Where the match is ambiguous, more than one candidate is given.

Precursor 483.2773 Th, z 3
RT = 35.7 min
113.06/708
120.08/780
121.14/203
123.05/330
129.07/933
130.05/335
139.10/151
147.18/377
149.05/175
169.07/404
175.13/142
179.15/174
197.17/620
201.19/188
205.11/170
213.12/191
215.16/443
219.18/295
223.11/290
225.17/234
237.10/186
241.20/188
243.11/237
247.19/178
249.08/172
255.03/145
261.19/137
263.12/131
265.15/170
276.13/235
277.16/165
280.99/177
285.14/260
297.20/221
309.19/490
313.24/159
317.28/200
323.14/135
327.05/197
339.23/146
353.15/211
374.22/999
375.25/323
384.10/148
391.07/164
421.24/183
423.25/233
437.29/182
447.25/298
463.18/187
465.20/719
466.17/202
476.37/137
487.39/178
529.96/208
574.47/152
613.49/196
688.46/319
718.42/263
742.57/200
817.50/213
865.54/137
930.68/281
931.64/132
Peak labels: y1 (147.18); y3 (317.28); y4 (374.22); y5 (487.39); y6 (574.47); y7 (688.46); y8 (817.50); y9 (930.68); y10^2 (529.96); b2 (243.11); y1-H2O (129.07); b2-H2O (225.17); b5-H2O (613.49); a2 (215.16); imm F (120.08); y4 iso1 (375.25); y9 iso1 (931.64)
Call: ELFKLENSLGGIK
Estimated confidence: firm
Runners-up: none in contention
Modifications: none; Formula: C66H110N16O20; Calculated monoisotopic mass: 1446.8082 Da; Mass error: +1.3 ppm; Share of listed intensity explained: 36%; Bond coverage: 10 of 12; Observed mass: 1446.810 Da; Residues whose order the peaks leave open: E1-L2, G11-I12

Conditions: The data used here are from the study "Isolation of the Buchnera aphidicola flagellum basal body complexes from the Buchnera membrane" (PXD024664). Organism: Buchnera aphidicola str. APS (Acyrthosiphon pisum). Experimental condition: strain: APS (symbiont of Acyrthosiphon pisum); material: Buchnera cells isolated from pea aphids; host: Acyrthosiphon pisum line LSR1, 4th instar. Protein digestion was performed with trypsin. MS used: Orbitrap Fusion. Expect fragment mass errors of up to 0.5 m/z.